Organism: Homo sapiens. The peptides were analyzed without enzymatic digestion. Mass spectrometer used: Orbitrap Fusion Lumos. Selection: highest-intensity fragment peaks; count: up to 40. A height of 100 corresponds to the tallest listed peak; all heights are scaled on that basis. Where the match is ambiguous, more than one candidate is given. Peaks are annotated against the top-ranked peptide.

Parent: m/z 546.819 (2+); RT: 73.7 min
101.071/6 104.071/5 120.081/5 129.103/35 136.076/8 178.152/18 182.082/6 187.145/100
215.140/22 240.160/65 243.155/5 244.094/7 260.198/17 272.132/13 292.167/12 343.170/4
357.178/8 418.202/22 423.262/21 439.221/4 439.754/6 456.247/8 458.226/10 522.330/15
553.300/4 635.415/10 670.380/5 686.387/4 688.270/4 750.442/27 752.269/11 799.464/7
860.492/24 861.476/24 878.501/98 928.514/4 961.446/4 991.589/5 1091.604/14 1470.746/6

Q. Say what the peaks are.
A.
260.198 y2+ +KL
423.262 y3+ +Y
522.330 y4+ +V
635.415 y5+ +I
750.442 y6+ +D
878.501 y7+ +Q
439.754 y7++
991.589 y8+ +L
215.140 b2+ +TL
458.226 b4+ +QD
670.380 b6+ +IV
860.492 y7-H2O+
861.476 y7-NH3+
553.300 b5-H2O+
187.145 a2+
244.094 internal QD
292.167 internal YK
357.178 internal LQD
456.247 internal QDIV
101.071 imm(Q)
136.076 imm(Y)

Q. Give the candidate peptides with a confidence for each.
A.
1) TLQDIVYKL (confidence 0.99)

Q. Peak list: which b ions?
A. b2, b4 and b6.

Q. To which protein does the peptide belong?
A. Polycomb complex protein BMI-1 (BMI1, P35226), residues 74 to 82; it is shared, with other genes numbering 1.